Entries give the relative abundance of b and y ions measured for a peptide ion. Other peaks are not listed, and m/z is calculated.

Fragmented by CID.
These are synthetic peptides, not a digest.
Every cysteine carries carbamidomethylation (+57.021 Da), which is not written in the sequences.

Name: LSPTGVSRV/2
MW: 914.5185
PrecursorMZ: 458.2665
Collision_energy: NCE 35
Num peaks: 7
201.12 4 b2
358.21 100 y7(2+)
361.22 2 y3
399.22 26 b4
517.31 1 y5
715.41 11 y7
798.45 6 b8

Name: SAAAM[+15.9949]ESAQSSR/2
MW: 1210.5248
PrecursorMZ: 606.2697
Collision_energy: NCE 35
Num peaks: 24
175.12 2 y1
230.11 12 b3
262.15 14 y2
301.15 14 b4
349.18 66 y3
382.68 1 y7(2+)
448.19 16 b5
456.20 19 y8(2+)
477.24 39 y4
491.72 61 y9(2+)
527.24 100 y10(2+)
548.28 34 y5
562.75 10 y11(2+)
577.23 26 b6
635.31 68 y6
664.26 11 b7
735.30 12 b8
764.35 60 y7
863.36 26 b9
911.39 57 y8
950.39 15 b10
982.43 20 y9
1037.42 7 b11
1053.46 11 y10

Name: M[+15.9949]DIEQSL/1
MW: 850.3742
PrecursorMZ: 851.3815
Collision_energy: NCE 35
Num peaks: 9
263.07 9 b2
347.19 5 y3
376.15 52 b3
476.24 10 y4
505.20 55 b4
589.32 27 y5
633.25 100 b5
704.35 3 y6
720.29 88 b6

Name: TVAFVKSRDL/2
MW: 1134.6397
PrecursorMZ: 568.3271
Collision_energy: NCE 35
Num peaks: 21
201.12 13 b2
247.13 1 y2
272.16 16 b3
309.68 3 y5(2+)
359.22 6 y6(2+)
367.22 1 b7(2+)
403.23 13 y3
419.23 14 b4
432.75 26 y7(2+)
445.27 20 b8(2+)
468.27 100 y8(2+)
490.26 44 y4
502.78 76 b9(2+)
518.30 18 b5
618.36 63 y5
717.43 47 y6
733.42 4 b7
864.49 23 y7
889.53 3 b8
935.53 40 y8
1004.55 2 b9

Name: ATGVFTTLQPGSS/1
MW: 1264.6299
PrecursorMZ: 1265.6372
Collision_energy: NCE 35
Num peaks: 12
475.21 16 y5
577.30 6 b6
678.35 2 b7
689.35 6 y7
791.43 9 b8
919.49 100 b9
937.46 4 y9
1036.53 5 y10
1073.56 14 b11
1093.55 48 y11
1160.59 29 b12
1194.60 6 y12

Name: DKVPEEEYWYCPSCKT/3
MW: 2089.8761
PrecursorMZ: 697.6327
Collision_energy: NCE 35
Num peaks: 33
244.13 18 b2
248.16 6 y2
296.64 12 y5(2+)
343.20 12 b3
349.67 4 b6(2+)
376.66 10 y6(2+)
408.19 4 y3
440.25 6 b4
458.19 20 y7(2+)
495.72 8 b8(2+)
551.23 24 y8(2+)
569.29 6 b5
588.76 20 b9(2+)
592.28 73 y5
632.76 8 y9(2+)
670.30 100 b10(2+)
750.31 73 b11(2+)
752.31 49 y6
761.80 4 y11(2+)
798.84 2 b12(2+)
826.32 2 y12(2+)
827.38 6 b7
842.35 12 b13(2+)
874.85 31 y13(2+)
915.37 31 y7
922.37 39 b14(2+)
924.38 12 y14(2+)
986.42 16 b15(2+)
990.44 20 b8
1101.45 10 y8
1176.52 14 b9
1339.58 6 b10
1499.61 6 b11

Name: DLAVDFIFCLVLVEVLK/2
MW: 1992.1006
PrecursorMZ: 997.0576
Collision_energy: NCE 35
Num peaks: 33
300.16 6 b3
359.27 10 y3
399.22 10 b4
488.31 46 y4
514.25 8 b5
536.83 5 y9(2+)
587.38 24 y5
610.36 5 y10(2+)
661.32 19 b6
666.90 8 y11(2+)
700.46 38 y6
740.44 10 y12(2+)
774.40 38 b7
799.53 32 y7
847.48 10 y14(2+)
883.00 8 y15(2+)
912.61 79 y8
921.47 33 b8
939.54 3 y16(2+)
1072.64 40 y9
1081.50 11 b9
1194.59 17 b10
1219.71 100 y10
1293.65 27 b11
1332.80 25 y11
1406.74 21 b12
1479.86 17 y12
1505.81 40 b13
1594.89 21 y13
1634.85 6 b14
1693.96 2 y14
1733.92 8 b15
1847.00 2 b16

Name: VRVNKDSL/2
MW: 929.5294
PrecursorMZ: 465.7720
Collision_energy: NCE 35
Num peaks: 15
219.13 34 y2
256.18 17 b2
299.20 6 b5(2+)
334.16 8 y3
338.19 3 y6(2+)
355.25 11 b3
356.71 95 b6(2+)
400.22 100 b7(2+)
416.24 5 y7(2+)
469.29 9 b4
576.30 5 y5
597.38 66 b5
675.37 14 y6
712.41 71 b6
799.44 5 b7

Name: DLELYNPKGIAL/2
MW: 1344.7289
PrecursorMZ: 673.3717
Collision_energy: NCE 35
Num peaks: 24
203.14 13 y2
229.12 14 b2
316.22 1 y3
356.72 2 y7(2+)
358.16 35 b3
373.24 3 y4
471.24 41 b4
501.34 5 y5
515.76 1 b9(2+)
559.32 15 y10(2+)
572.31 9 b10(2+)
598.39 82 y6
607.82 79 b11(2+)
634.31 48 b5
712.44 77 y7
748.35 40 b6
845.40 1 b7
875.50 96 y8
973.50 6 b8
988.58 36 y9
1030.52 7 b9
1117.63 12 y10
1143.60 100 b10
1214.64 22 b11